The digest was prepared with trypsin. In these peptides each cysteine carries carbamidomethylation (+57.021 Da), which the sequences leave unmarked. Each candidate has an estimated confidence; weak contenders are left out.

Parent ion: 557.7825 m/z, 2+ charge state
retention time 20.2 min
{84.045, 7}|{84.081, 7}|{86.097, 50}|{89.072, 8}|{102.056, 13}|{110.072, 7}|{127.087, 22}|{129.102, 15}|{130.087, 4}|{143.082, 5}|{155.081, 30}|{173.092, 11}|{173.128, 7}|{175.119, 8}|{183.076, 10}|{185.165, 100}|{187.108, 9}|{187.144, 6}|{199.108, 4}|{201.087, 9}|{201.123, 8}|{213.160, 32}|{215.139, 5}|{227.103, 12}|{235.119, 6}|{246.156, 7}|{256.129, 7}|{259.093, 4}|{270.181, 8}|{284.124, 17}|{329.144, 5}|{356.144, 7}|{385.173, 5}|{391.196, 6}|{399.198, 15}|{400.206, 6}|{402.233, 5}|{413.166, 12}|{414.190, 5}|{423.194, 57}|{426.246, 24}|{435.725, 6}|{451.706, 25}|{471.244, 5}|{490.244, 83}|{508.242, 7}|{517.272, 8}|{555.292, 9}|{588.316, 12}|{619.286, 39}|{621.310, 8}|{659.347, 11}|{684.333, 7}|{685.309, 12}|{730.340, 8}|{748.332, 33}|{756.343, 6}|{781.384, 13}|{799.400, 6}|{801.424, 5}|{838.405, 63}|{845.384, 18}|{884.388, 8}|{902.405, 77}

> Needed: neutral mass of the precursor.
That works out to 1113.550 Da: (m/z − 1.00728) × 2.

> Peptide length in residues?
Number of residues: 10.

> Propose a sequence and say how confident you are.
VLGPEEPM[Oxidation]AR (high)

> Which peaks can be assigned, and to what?
84.045 imm. E-H2O
86.097 imm. L/I
102.056 imm. E
127.087 internal-GP-CO
155.081 internal-GP
175.119 y1
185.165 a2
199.108 internal-PE-CO
213.160 b2
227.103 internal-PE
246.156 y2
259.093 internal-EE
270.181 b3
284.124 internal-GPE
356.144 internal-PEE
391.196 y7-CH4SO++
413.166 internal-GPEE
414.190 y7-H2O++
423.194 y7++
426.246 y4-CH4SO
451.706 y8++
490.244 y4
555.292 y5-CH4SO
619.286 y5
684.333 y6-CH4SO
748.332 y6
781.384 y7-CH4SO
838.405 y8-CH4SO
845.384 y7
884.388 y8-H2O
902.405 y8

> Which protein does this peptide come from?
Response regulatory domain-containing protein (SMACR_06822, A0A8S8ZIA0), residues 594 to 603.